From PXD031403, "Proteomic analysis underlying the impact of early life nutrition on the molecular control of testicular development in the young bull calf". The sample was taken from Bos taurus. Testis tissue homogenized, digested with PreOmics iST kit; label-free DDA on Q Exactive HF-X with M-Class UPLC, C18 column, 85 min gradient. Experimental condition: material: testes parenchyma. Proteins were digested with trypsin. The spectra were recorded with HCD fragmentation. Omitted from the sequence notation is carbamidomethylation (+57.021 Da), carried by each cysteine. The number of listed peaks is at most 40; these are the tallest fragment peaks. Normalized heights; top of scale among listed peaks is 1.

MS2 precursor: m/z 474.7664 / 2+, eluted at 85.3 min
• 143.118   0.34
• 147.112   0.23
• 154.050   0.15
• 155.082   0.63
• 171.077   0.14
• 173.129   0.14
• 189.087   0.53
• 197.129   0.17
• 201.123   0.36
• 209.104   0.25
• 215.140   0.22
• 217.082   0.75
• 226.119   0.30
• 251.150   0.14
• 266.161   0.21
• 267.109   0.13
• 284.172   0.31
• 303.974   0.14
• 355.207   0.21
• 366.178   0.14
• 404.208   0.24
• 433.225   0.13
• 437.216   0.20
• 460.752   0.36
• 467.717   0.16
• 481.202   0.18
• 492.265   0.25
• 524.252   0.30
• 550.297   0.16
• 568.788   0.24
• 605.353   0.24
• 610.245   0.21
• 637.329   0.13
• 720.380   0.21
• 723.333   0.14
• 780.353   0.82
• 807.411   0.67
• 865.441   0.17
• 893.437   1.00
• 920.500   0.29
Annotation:
m/z 147.112: y1
m/z 215.140: a2
Putative peptide: ELMMALLK
How sure: tentative
Other possibilities: none found
Likely interfering peptide: AVEHLDDLPGALSELSDLHAHK, charge 5, m/z 474.24; its peaks: y2 284.172, y3 355.207, b4 437.216, y4 492.265, b5 550.297, y5 605.353, y6 720.380, b7 780.353, y7 807.411, b8 893.437, y8 920.500